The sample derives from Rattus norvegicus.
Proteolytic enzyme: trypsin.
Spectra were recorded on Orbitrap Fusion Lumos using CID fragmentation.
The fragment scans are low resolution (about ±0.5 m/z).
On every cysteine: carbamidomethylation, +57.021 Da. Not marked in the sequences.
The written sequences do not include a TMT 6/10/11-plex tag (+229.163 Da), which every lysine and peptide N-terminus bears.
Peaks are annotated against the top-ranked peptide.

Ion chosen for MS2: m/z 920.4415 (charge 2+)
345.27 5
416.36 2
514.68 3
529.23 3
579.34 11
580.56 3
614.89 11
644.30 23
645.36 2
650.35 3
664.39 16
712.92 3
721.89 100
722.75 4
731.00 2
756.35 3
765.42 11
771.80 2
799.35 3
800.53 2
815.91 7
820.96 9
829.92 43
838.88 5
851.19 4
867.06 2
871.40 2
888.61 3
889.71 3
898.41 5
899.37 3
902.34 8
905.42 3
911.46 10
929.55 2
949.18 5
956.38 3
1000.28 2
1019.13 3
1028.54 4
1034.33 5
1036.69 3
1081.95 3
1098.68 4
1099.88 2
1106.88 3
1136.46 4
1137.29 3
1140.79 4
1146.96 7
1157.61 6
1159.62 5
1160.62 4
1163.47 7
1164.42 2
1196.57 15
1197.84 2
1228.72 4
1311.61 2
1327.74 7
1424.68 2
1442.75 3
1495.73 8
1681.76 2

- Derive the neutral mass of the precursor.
  With 1.00728 as the proton mass, (m/z − 1.00728) × 2 = 1838.868 Da.

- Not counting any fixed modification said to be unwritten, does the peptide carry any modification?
  Negative.

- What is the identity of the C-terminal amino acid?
  The residue is tyrosine (Y).

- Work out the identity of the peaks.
  1196.57 [y10], 1311.61 [y11 +D], 1495.73 [y13 +AI], 345.27 [b1 +D], 416.36 [b2 +A], 529.23 [b3 +I], 644.30 [b4 +D], 929.55 [b6 +RE], 1028.54 [b7 +V], 1157.61 [b8 +E], 579.34 [b8++], 1228.72 [b9 +A], 614.89 [b9++], 1327.74 [b10 +V], 664.39 [b10++], 1442.75 [b11 +D], 721.89 [b11++], 765.42 [b12++ +S], 829.92 [b13++ +E], 820.96 [b13-H2O++], 911.46 [y8 or b6-H2O], 645.36 [b4 iso1]

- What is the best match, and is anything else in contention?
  {"DAIDREVEAVDSEY": "firm"}

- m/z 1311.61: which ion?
  At m/z 1311.61 the ion is y11, which denotes the last 11 residues (DREVEAVDSEY), charge 1+.

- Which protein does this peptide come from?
  Nardilysin (Nrdc, P47245), residues 313 to 326.

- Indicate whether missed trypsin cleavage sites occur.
  1, on the C-terminal side of R5.